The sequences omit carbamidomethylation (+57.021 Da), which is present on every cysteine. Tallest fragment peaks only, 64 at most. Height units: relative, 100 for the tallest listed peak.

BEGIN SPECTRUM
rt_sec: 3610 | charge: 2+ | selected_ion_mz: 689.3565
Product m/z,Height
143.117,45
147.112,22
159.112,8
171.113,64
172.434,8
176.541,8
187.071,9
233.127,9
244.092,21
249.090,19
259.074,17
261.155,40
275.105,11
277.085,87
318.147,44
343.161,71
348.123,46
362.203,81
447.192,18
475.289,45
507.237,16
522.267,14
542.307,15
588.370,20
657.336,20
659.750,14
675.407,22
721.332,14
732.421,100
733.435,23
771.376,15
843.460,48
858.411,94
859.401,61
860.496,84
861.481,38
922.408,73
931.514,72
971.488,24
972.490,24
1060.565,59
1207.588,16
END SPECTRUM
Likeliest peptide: AVM[Oxidation]EAQGSILTNK (confident)
Modifications: oxidation on M3; Monoisotopic mass: 1376.6970 Da; Matched intensity: 63%; Backbone bonds with an ion: 11 of 12; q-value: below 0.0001; Source protein: Serine hydroxymethyltransferase (glyA, Q6MLK1); Species: Bdellovibrio bacteriovorus; Neutral mass: 1376.698 Da; Order taken from the database: A1-V2
Peak labels: y7 732.421; int. M[Oxidation]E 277.085; y8 860.496; y3 362.203; y9 931.514; b2 171.113; y10 1060.565; y8-17 843.460; int. M[Oxidation]EA 348.123; a2 143.117; y4 475.289; b3 318.147; y2 261.155; y1 147.112; y6 675.407; y5 588.370; int. M[Oxidation]E-28 249.090; b4 447.192; int. M[Oxidation]E-18 259.074; y11 1207.588; y10-17^2 522.267

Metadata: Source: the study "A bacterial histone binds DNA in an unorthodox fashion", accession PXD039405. Recorded for this sample: organism: Bdellovibrio bacteriovorus; material: cells; extract: whole cell extract; method: Q Exactive, HCD, 120 min gradient. Protease used: trypsin. Ion dissociation was performed by HCD.